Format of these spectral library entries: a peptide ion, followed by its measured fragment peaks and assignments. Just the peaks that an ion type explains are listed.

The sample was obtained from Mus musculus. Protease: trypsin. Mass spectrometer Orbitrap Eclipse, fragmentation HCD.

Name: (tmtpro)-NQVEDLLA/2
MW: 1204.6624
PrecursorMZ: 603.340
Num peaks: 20
201.12 3 VE-CO internal
203.14 6 y2
227.07 4 ED-H2O internal
229.12 2 VE internal
245.08 4 ED internal
305.21 3 cleaved tag
344.15 3 VED internal
419.26 11 b1
519.32 3 a2
530.29 1 b2-NH3
547.32 56 b2
618.39 3 a3
629.36 3 b3-NH3
646.39 18 b3
775.43 8 b4
872.44 1 b5-H2O
873.43 3 b5-NH3
890.45 100 b5
975.54 4 a6
1003.54 12 b6
Assignment confidence: very strong

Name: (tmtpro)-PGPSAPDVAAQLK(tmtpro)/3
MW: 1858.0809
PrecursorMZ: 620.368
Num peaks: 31
143.08 3 AA internal
185.09 2 PS internal
200.10 6 AQ internal
213.09 43 PD internal
271.14 2 AAQ internal
284.12 4 APD internal
305.21 9 cleaved tag
312.16 18 PDV internal
313.19 12 AQL internal
383.19 10 APDV internal
451.32 82 y1
454.23 3 PDVAA internal
459.29 18 b2
564.40 56 y2
615.38 3 a4
625.36 18 b4-H2O
643.37 26 b4
674.45 3 y3-H2O
675.44 15 y3-NH3
686.42 17 a5
692.46 20 y3
696.40 18 b5-H2O
714.41 100 b5
746.47 3 y4-NH3
763.50 19 y4
817.51 3 y5-NH3
834.54 10 y5
926.49 66 b7
1025.56 14 b8
1096.60 11 b9
1167.63 8 b10
Assignment confidence: very strong